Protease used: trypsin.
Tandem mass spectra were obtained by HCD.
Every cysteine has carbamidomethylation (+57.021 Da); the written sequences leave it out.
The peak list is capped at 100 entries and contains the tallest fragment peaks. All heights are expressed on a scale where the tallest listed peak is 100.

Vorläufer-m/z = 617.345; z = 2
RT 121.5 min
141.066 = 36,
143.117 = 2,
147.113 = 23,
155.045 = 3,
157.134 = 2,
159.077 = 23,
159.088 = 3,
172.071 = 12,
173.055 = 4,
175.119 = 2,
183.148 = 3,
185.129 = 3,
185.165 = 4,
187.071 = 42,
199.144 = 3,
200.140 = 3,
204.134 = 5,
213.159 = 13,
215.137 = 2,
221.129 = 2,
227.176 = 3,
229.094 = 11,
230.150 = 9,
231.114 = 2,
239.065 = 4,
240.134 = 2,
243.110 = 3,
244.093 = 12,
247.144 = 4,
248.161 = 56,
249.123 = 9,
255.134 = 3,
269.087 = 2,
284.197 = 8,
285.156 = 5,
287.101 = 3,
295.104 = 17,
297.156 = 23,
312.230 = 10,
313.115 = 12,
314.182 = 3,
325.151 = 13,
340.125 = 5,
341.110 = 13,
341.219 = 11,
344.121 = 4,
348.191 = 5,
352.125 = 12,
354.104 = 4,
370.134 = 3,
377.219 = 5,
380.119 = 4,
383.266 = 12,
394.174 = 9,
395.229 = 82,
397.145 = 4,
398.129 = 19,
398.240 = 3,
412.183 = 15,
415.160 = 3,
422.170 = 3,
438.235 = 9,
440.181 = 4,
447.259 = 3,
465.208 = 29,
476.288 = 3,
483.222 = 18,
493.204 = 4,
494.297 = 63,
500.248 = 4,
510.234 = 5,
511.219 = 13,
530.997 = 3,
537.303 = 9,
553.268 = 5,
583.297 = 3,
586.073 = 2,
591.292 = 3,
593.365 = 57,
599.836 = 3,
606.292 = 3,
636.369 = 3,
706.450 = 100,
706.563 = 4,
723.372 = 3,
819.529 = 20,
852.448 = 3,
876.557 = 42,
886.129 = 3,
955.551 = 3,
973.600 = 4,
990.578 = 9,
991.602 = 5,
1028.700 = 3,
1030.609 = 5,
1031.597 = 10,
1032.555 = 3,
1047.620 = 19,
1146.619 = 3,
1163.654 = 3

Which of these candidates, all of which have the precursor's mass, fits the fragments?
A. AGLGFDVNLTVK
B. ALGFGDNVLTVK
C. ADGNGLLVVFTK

Candidate C: ADGNGLLVVFTK. Matching b and y ions: 1 for A, 2 for B and 12 for C.

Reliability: very high, 99%
Fragment annotation: y(1) (147.113), y(2) (248.161), y(3) (395.229), y(4) (494.297), y(5) (593.365), y(6) (706.450), y(7) (819.529), y(8) (876.557), y(10) (1047.620), b(2) (187.071), b(3) (244.093), b(5) (415.160), y(2)-H2O (230.150), y(3)-H2O (377.219), y(4)-H2O (476.288), b(4)-H2O (340.125), b(4)-NH3 (341.110), b(5)-H2O (397.145), b(5)-NH3 (398.129), b(6)-H2O (510.234), b(6)-NH3 (511.219), b(8)-NH3 (723.372), a(2) (159.077), internal-GN (172.071), internal-DG (173.055), internal-LV-CO (185.165), internal-VV (199.144), internal-LV (213.159), internal-FT-CO (221.129), internal-LL (227.176), internal-GNG (229.094), internal-FT-H2O (231.114), internal-VF (247.144), internal-FT (249.123), internal-GLL (284.197), internal-NGL (285.156), internal-DGN (287.101), internal-LVV (312.230), internal-DGNG (344.121), internal-VFT (348.191), internal-GLLV (383.266), internal-NGLL (398.240), internal-VVFT (447.259)